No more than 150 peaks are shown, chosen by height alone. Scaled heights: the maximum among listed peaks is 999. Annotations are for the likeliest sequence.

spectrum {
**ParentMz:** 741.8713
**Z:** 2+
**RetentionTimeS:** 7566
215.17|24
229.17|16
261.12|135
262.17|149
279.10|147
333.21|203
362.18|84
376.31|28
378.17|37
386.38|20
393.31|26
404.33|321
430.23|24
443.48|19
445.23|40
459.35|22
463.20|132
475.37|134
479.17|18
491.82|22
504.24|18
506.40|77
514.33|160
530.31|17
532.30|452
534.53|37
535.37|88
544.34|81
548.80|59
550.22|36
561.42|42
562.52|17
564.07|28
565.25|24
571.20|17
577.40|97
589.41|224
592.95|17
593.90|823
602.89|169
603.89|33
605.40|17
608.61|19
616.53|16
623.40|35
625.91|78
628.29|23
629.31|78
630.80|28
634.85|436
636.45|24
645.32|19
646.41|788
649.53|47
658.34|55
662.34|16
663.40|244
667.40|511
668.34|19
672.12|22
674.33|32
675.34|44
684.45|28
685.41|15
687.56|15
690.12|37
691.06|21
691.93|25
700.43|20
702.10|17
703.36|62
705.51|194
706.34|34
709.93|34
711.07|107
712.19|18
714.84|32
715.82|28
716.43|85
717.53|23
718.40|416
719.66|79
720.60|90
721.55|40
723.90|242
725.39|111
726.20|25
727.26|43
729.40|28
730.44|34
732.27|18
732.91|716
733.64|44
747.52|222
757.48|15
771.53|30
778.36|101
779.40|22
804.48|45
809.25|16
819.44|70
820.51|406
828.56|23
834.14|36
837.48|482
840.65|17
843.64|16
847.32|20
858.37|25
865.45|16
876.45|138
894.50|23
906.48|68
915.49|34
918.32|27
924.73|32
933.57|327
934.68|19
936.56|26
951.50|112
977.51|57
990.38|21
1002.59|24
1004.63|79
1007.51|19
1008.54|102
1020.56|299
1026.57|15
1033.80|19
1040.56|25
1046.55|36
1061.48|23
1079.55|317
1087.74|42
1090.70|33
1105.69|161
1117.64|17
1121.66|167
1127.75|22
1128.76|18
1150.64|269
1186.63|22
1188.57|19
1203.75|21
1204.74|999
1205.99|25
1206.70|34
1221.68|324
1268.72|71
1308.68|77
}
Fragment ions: 279.10 y2 +EM, 378.17 y3 +V, 663.40 y6 +PST, 778.36 y7 +D, 906.48 y9 +GA, 977.51 y10 +A, 393.31 b1 +(+229.16)-Y, 506.40 b2 +L, 577.40 b3 +A, 705.51 b5 +GA, 820.51 b6 +D, 1004.63 b8 +PS, 1105.69 b9 +T, 1204.74 b10 +V, 261.12 y2-H2O, 262.17 y2-NH3, 1087.74 b9-H2O, 1186.63 b10-H2O, 732.91 precursor-H2O(2+), 706.34 b5 isotope, 779.40 y7 isotope
Candidate: (+229.16)-YLAGADPSTVEM
Estimated probability: 0.99
Elemental formula: C62[13C]4H104N13[15N]O22S | Monoisotopic mass: 1481.7275 Da | Precursor error: +0.4 ppm | Explained intensity: 25% | Cleavages seen: 8 of 11 | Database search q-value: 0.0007 | Protein: FACT complex subunit SPT16 (SUPT16H, Q9Y5B9) | Taxon: Homo sapiens | Cleavage: one end was not made by the enzyme | Order not fixed by the main ion series: G4-A5, P7-S8, E11-M12

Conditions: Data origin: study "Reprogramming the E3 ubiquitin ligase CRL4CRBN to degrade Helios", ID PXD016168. Sample organism: Homo sapiens. The protease here was trypsin. For these measurements the instrument was Orbitrap Fusion Lumos and fragmentation was done by CID. MS2 resolution: low (0.5 m/z tolerance).